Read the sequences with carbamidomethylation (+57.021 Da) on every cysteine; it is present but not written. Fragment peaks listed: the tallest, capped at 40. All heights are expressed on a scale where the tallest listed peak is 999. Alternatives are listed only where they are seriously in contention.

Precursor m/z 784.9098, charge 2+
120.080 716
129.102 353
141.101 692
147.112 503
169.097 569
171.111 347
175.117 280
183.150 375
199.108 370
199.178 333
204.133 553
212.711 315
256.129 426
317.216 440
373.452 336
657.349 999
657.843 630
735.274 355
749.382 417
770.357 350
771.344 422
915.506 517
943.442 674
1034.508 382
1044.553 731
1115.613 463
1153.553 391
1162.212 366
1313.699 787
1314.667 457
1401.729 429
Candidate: APSPTAELEDQILGK (0.99)
Modifications: none; Formula: C68H113N17O25; Calculated mass: 1567.8094 Da; Precursor mass error: -2.7 ppm; Backbone bonds with an ion: 9 of 14; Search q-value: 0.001; Protein: protein-histidine N-methyltransferase (set-27, Q9BL48); Protein's organism: Caenorhabditis elegans; Neutral mass: 1567.805 Da; Stretches of unproven order: P4-T5, L8-I12
Matched peaks: y1 147.112, y2 204.133, y3 317.216, y8 915.506, y9 1044.553, y10 1115.613, y12 1313.699, y12++ 657.349, y14++ 749.382, b2 169.097, b3 256.129, y1-H2O 129.102, a2 141.101, int LG 171.111, int PT 199.108

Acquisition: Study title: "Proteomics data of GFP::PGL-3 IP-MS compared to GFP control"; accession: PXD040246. Taxon: Caenorhabditis elegans. Recorded for this sample: material: embryos; treatment: heat stress (26 °C); extract: GFP-Trap immunoprecipitation. Protease for the digest: trypsin. Data were collected with HCD fragmentation on Orbitrap Exploris 480.